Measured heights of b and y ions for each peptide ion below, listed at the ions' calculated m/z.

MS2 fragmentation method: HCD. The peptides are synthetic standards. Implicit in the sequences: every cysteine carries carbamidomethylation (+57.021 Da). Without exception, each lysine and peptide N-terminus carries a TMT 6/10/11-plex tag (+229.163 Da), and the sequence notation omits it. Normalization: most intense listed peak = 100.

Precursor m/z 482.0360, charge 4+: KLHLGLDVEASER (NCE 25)
175.119[9] y1
231.619[2] y4^2+
279.862[2] b3^3+
304.162[3] y2
317.557[3] b4^3+
336.564[15] b5^3+
345.674[4] y6^2+
350.760[2] b2^2+
374.258[5] b6^3+
391.194[16] y3
412.601[100] b7^3+
419.289[24] b3^2+
445.624[16] b8^3+
462.231[47] y4
475.831[8] b4^2+
488.638[24] b9^3+
504.342[21] b5^2+
512.317[3] b10^3+
541.327[3] b11^3+
560.884[12] b6^2+
584.342[3] b12^3+
591.273[56] y5
618.397[84] b7^2+
667.932[24] b8^2+
690.342[13] y6
732.453[10] b9^2+
805.369[15] y7
975.474[5] y9

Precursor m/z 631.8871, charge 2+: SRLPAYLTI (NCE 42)
132.102[20] y1
233.150[47] y2
317.202[4] b1
342.224[10] b4^2+
377.742[50] b5^2+
459.274[100] b6^2+
473.303[21] b2
515.816[32] b7^2+
566.340[9] b8^2+
586.387[7] b3
677.387[2] y6
683.440[2] b4
754.477[29] b5
917.541[39] b6
946.572[3] y8
1030.625[5] b7

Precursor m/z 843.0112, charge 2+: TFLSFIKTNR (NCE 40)
175.119[46] y1
289.162[12] y2
331.218[100] b1
390.210[12] y3
478.286[88] b2
547.830[4] y7^2+
591.370[42] b3
604.372[4] y8^2+
648.410[14] b7^2+
678.402[50] b4
698.934[6] b8^2+
747.467[18] y4
755.955[6] b9^2+
825.471[44] b5
860.552[14] y5
938.555[36] b6
1007.620[20] y6
1094.652[50] y7
1207.736[34] y8
1295.813[8] b7
1354.804[42] y9
1510.903[36] b9

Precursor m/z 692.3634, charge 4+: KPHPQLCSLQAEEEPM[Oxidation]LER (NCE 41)
175.119[29] y1
274.518[1] b3^3+
294.218[5] b1^2+
304.162[11] y2
331.171[20] y5^2+
342.744[2] b2^2+
349.555[38] b5^3+
387.250[23] b6^3+
411.274[100] b3^2+
417.246[14] y3
440.593[10] b7^3+
459.800[8] b4^2+
460.213[1] y7^2+
469.604[5] b8^3+
523.829[74] b5^2+
549.985[3] b10^3+
564.281[5] y4
573.664[1] b11^3+
580.371[33] b6^2+
587.428[36] b1
660.387[27] b7^2+
661.334[29] y5
684.481[2] b2
703.903[30] b8^2+
760.445[12] b9^2+
790.376[6] y6
821.540[23] b3
824.474[11] b10^2+
859.992[2] b11^2+
919.419[6] y7
1046.651[1] b5
1048.462[2] y8
1119.499[3] y9

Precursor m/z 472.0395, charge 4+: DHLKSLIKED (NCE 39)
134.045[9] y1
241.632[29] b2^2+
263.087[1] y2
298.174[10] b3^2+
318.204[41] b4^3+
345.197[30] b1
347.215[51] b5^3+
384.910[4] b6^3+
476.803[26] b4^2+
482.256[100] b2
520.319[34] b5^2+
541.690[12] b8^3+
576.861[18] b6^2+
584.704[2] b9^3+
595.340[4] b3
620.345[51] y3
633.403[4] b7^2+
645.905[11] y7^2+
702.447[2] y8^2+
733.429[22] y4
846.513[3] y5
933.545[4] y6

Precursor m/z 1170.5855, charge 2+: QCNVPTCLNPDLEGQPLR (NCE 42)
175.119[28] y1
288.203[1] y2
358.229[49] b1
385.256[21] y3
513.314[5] y4
518.259[45] b2
570.336[43] y5
632.302[100] b3
699.378[5] y6
731.371[30] b4
812.462[52] y7
927.489[2] y8
929.471[3] b6
1024.542[11] y9
1089.502[3] b7
1138.585[3] y10
1202.586[2] b8
1251.669[2] y11
1316.629[2] b9
1512.748[1] y13
1609.800[6] y14

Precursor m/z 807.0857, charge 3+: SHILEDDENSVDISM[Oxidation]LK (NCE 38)
227.634[4] b2^2+
284.176[19] b3^2+
317.202[14] b1
318.701[2] y3^2+
340.718[15] b4^2+
362.217[2] y4^2+
376.276[75] y1
405.240[21] b5^2+
454.261[100] b2
462.753[20] b6^2+
489.360[52] y2
520.267[57] b7^2+
567.345[85] b3
584.788[28] b8^2+
636.395[12] y3
641.809[14] b9^2+
680.429[42] b4
685.325[10] b10^2+
723.427[30] y4
792.373[3] b12^2+
809.472[24] b5
836.511[6] y5
924.499[16] b6
951.538[12] y6
1039.526[21] b7
1050.607[2] y7
1168.568[10] b8
1282.611[4] b9
1369.643[1] b10
1583.739[1] b12

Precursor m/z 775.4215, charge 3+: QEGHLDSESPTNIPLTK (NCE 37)
341.180[17] b4^2+
344.234[5] y4^2+
358.229[6] b1
376.276[32] y1
397.722[5] b5^2+
455.235[27] b6^2+
477.323[31] y2
487.271[8] b2
498.751[10] b7^2+
544.293[10] b3
563.272[11] b8^2+
590.407[13] y3
606.788[16] b9^2+
655.315[4] b10^2+
681.352[23] b4
687.460[100] y4
705.839[2] b11^2+
762.860[2] b12^2+
794.436[10] b5
800.544[4] y5
909.463[17] b6
914.587[2] y6
996.495[4] b7
1112.688[3] y8
1125.537[11] b8
1212.569[10] b9
1524.713[1] b12

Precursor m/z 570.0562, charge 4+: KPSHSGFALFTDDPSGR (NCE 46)
175.119[13] y1
208.616[3] y4^2+
232.140[3] y2
303.529[7] b4^3+
319.172[6] y3
332.539[7] b5^3+
342.744[2] b2^2+
351.547[16] b6^3+
386.260[16] b3^2+
400.569[4] b7^3+
416.225[100] y4
424.248[2] b8^3+
454.790[22] b4^2+
498.306[16] b5^2+
526.816[45] b6^2+
531.252[8] y5
600.351[32] b7^2+
635.869[15] b8^2+
646.279[4] y6
692.411[1] b9^2+
747.327[6] y7
894.395[3] y8

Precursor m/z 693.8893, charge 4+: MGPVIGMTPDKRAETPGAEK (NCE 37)
361.211[15] b1
365.718[10] y5^2+
376.276[45] y1
418.232[20] b2
505.318[10] y2
515.644[100] y10^3+
576.355[5] y3
586.337[25] y12^3+
614.353[40] b4
633.377[15] y4
648.027[15] b14^3+
681.709[10] b15^3+
682.707[10] y15^3+
720.401[10] y16^3+
727.437[20] b5
730.430[35] y5
772.962[20] y10^2+
784.459[30] b6
785.775[15] y18^3+
804.782[25] y19^3+
831.477[10] y6
871.497[10] b12^2+
879.002[30] y12^2+
915.499[10] b7
929.525[15] y13^2+
960.520[10] y7
971.536[10] b14^2+
1016.547[5] b8
1023.556[25] y15^2+
1080.098[10] y16^2+
1228.627[30] b10

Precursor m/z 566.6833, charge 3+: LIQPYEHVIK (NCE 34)
343.254[8] b1
363.247[26] y4^2+
376.276[34] y1
427.768[3] y5^2+
456.338[14] b2
489.360[100] y2
555.811[75] b7^2+
557.827[13] y7^2+
584.397[61] b3
588.428[52] y3
605.345[18] b8^2+
661.887[4] b9^2+
681.450[1] b4
725.487[17] y4
844.513[10] b5
854.530[6] y5
973.556[37] b6
1017.593[2] y6
1114.646[2] y7

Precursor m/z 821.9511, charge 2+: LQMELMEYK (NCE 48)
343.254[100] b1
376.276[34] y1
471.313[93] b2
539.339[25] y2
602.353[30] b3
668.382[9] y3
731.396[58] b4
799.422[7] y4
844.480[17] b5
912.506[3] y5
975.520[5] b6
1104.563[2] b7

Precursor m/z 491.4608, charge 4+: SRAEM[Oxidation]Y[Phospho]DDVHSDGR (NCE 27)
175.119[2] y1
232.140[14] y2
286.133[32] y5^2+
335.667[84] y6^2+
337.195[4] b4^2+
347.167[3] y3
393.180[6] y7^2+
434.199[36] y4
450.694[3] y8^2+
510.548[11] b10^3+
539.559[3] b11^3+
571.258[6] y5
577.901[13] b12^3+
589.741[6] b7^2+
647.255[100] b8^2+
696.789[14] b9^2+

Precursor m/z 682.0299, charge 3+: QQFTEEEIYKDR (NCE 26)
175.119[50] y1
290.146[1] y2
358.229[8] b1
405.737[4] y4^2+
462.279[28] y5^2+
486.287[5] b2
526.801[23] y6^2+
591.322[23] y7^2+
633.356[5] b3
647.404[1] y3
655.843[2] y8^2+
706.367[5] y9^2+
734.403[5] b4
779.901[6] y10^2+
810.467[4] y4
843.930[14] y11^2+
863.446[14] b5
877.972[4] b10^2+
923.551[2] y5
935.485[100] b11^2+
992.489[12] b6
1052.594[1] y6
1121.531[16] b7
1181.636[1] y7
1234.615[3] b8